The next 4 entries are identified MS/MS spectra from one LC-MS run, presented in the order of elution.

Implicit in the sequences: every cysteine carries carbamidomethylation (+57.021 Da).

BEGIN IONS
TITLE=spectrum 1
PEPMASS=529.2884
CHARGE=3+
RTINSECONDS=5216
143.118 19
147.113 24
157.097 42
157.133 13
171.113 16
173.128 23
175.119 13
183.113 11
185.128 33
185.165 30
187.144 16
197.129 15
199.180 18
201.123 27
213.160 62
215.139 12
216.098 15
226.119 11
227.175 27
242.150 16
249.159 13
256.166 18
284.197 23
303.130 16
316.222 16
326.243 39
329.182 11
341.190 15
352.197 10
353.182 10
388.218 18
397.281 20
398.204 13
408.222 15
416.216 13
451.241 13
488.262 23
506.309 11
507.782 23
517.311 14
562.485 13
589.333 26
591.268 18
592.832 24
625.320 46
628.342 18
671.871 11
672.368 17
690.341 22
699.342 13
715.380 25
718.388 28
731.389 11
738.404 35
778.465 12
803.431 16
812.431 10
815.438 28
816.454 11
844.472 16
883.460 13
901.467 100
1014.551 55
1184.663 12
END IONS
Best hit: [Carbamyl]-LSSAGLIYLHFGHK (firm)
Formula: C74H112N20O19; Monoisotopic mass: 1584.8413 Da; Bonds covered: 10 of 13; Species: Homo sapiens
Labelled peaks: 147.113 y1+; 157.097 b1+; 216.098 SAG internal; 226.119 b2-H2O+; 242.150 AGL internal; 284.197 GLI internal; 303.130 SSAG internal; 329.182 SAGL internal; 341.190 y3+; 451.241 y7++; 488.262 y4+; 507.782 y8++; 592.832 y10++; 625.320 y5+; 671.871 y12++; 672.368 y12++ M+1; 715.380 y13++; 738.404 y6+; 901.467 y7+; 1014.551 y8+; 1184.663 y10+

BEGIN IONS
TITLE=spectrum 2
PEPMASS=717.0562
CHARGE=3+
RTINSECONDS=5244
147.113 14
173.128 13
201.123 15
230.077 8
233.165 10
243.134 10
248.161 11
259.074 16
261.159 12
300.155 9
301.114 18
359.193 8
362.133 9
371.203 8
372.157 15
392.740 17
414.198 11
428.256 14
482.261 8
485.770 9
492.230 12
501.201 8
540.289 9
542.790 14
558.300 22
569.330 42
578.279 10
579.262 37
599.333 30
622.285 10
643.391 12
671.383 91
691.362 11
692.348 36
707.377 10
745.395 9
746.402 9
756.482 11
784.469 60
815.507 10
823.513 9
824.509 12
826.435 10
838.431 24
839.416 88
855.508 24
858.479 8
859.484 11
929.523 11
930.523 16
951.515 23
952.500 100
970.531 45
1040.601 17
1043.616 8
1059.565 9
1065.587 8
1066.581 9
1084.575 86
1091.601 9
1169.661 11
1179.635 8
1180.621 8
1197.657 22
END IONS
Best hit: RQATTIIADNIIFLSDQ[Deamidated]TK (firm)
Formula: C94H157N25O32; Monoisotopic mass: 2148.1426 Da; Bonds covered: 13 of 18; Species: Homo sapiens
Labelled peaks: 147.113 y1+; 173.128 LS-CO internal; 201.123 LS internal; 230.077 DN internal; 233.165 IF-CO internal; 248.161 y2+; 261.159 IF internal; 300.155 IAD internal; 301.114 ADN internal; 359.193 y3-H2O+; 392.740 b7++; 414.198 IADN internal; 428.256 b8++; 485.770 b9++; 492.230 y4+; 540.289 b5-H2O+; 542.790 b10++; 558.300 b5+; 579.262 y5+; 599.333 b11++; 643.391 a6+; 671.383 b6+; 692.348 y6+; 784.469 b7+; 839.416 y7+; 855.508 b8+; 952.500 y8+; 970.531 b9+; 1065.587 y9+; 1084.575 b10+; 1169.661 a11+; 1179.635 y10+; 1197.657 b11+

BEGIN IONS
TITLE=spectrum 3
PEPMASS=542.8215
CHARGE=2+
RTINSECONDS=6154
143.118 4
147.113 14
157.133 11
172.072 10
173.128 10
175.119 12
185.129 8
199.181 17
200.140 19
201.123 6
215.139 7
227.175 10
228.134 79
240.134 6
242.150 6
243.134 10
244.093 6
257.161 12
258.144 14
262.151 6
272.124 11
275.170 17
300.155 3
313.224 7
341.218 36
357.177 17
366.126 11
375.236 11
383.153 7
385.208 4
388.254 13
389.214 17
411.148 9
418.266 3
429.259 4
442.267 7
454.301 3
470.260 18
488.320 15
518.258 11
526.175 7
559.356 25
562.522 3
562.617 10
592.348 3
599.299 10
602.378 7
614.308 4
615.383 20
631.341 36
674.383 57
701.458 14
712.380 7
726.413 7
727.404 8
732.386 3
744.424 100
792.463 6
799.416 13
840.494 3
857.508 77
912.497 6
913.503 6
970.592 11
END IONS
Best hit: [Carbamyl]-ALLILEGGQK (firm)
Formula: C48H85N13O15; Monoisotopic mass: 1083.6288 Da; Bonds covered: 8 of 9; Species: Homo sapiens
Labelled peaks: 147.113 y1+; 199.181 LL-CO internal; 200.140 a2+; 215.139 LE-CO internal; 227.175 LL internal; 228.134 b2+; 243.134 LE internal; 244.093 EGG internal; 257.161 y2-H2O+; 258.144 y2-NH3+; 275.170 y2+; 300.155 LEG internal; 313.224 a3+; 341.218 b3+; 357.177 LEGG internal; 389.214 y4+; 429.259 y8++; 454.301 b4+; 518.258 y5+; 614.308 y6-NH3+; 631.341 y6+; 726.413 y7-H2O+; 727.404 y7-NH3+; 744.424 y7+; 792.463 b8-H2O+; 857.508 y8+; 970.592 y9+

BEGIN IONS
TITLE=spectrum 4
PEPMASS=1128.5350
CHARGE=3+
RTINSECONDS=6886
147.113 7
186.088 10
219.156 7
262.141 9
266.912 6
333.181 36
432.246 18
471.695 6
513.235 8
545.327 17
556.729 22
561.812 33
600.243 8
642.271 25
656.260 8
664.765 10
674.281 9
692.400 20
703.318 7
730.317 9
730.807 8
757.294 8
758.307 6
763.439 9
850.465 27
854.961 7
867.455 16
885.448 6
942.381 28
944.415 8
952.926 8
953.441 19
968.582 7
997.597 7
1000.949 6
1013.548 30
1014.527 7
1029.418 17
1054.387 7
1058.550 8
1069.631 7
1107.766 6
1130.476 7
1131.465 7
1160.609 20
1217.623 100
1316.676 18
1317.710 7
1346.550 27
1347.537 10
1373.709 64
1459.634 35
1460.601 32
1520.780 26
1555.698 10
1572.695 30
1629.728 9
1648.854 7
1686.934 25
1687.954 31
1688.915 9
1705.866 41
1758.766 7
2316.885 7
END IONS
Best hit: [Acetyl]-M[Oxidation]TEAQEDGQSTSELIGQFGVGFYSAFLVADK (good)
Formula: C149H223N35O53S; Monoisotopic mass: 3382.5551 Da; Bonds covered: 16 of 30; Species: Homo sapiens
Labelled peaks: 147.113 y1+; 186.088 GQ internal; 262.141 y2+; 333.181 y3+; 432.246 y4+; 545.327 y5+; 692.400 y6+; 763.439 y7+; 850.465 y8+; 1013.548 y9+; 1160.609 y10+; 1217.623 y11+; 1316.676 y12+; 1373.709 y13+; 1520.780 y14+; 1648.854 y15+; 1705.866 y16+

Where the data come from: Sample from Homo sapiens. The sample: strain: NB4; material: cells; medium: RPMI-1640; method: label-free nanoLC-MS/MS, Q Exactive, Top10 HCD. Proteolytic enzyme: trypsin. Fragmentation = HCD.